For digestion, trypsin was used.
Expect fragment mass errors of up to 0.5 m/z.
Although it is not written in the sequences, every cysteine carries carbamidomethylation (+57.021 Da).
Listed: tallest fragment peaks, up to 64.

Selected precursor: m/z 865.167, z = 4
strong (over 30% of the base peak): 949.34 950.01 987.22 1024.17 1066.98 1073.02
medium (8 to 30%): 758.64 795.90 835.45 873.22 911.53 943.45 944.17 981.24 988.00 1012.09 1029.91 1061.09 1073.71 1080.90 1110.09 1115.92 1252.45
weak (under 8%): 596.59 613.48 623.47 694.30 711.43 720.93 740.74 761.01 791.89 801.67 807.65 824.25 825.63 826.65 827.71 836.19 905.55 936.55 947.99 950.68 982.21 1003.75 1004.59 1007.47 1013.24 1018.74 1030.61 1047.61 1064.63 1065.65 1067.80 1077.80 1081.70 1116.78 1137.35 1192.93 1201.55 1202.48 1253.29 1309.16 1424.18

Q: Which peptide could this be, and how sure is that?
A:
#1 LEEQLNDLTELHQNEMTNLKQELASMEEK 99%

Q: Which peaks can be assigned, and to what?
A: b5 at 613.48, y6 at 694.30, y19^3 at 758.64, y14^2 at 826.65, y21^3 or b21-H2O^3 at 835.45, y23^3 at 911.53, y8 at 936.55, y16^2 at 947.99, y24^3 at 949.34, y25^3 at 987.22, y17^2 at 1012.09, y26^3 at 1029.91, y9 at 1064.63, y9 M+1 at 1065.65, y18^2 at 1080.90, y28^3 at 1115.92, y20^2 at 1201.55, y21^2 or b21-H2O^2 at 1252.45

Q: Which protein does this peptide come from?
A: Transmembrane and coiled-coil domains protein 2 (Tmcc2, Q80W04, Mus musculus), residues 562 to 590 (other genes whose proteins hold it: 1).